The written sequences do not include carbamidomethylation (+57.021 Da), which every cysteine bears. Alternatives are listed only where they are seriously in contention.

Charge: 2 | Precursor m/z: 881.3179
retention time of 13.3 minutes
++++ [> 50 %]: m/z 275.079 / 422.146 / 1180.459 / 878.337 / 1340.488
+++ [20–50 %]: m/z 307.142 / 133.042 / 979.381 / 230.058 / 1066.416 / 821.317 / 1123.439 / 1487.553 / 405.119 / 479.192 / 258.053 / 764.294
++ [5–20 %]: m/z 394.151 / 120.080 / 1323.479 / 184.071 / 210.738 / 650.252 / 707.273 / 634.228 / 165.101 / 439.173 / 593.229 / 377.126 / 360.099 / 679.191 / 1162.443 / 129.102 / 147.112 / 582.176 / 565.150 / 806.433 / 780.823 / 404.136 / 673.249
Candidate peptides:
#1 CNFCGGSTGGGGGNGDCK (confidence 0.99)
Modifications: only the fixed ones
Elemental formula: C65H100N24O28S3
Theoretical neutral mass: 1760.6301 Da
Share of listed intensity explained: 79%
Backbone bonds with an ion: 15 of 17
Protein: Metalloendopeptidase (LOC116290089, A0A6P8HBG8)
Location: 549-566
Observed mass: 1760.621 Da
Specificity: one end was not made by the enzyme
Order taken from the database: C1-N2, G15-D16
Labelled peaks: 120.080: Imm-F, 129.102: y1-H2O, 133.042: a1, 147.112: y1, 258.053: b2-NH3, 275.079: b2, 307.142: y2, 394.151: a3, 404.136: b3-H2O, 405.119: b3-NH3, 422.146: b3, 479.192: y4, 565.150: b4-NH3, 582.176: b4, 593.229: y5, 650.252: y6, 679.191: b6-NH3, 707.273: y7, 764.294: y8, 821.317: y9, 878.337: y10, 979.381: y11, 1066.416: y12, 1123.439: y13, 1162.443: y14-H2O, 1180.459: y14, 1487.553: y16

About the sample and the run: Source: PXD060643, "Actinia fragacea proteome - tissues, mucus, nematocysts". Sample organism: Actinia fragacea. Conditions of this sample: extract: SDT buffer protein extract, trypsin digest. Proteolytic enzyme: trypsin. Fragmentation was carried out by HCD, with Q Exactive HF as the instrument.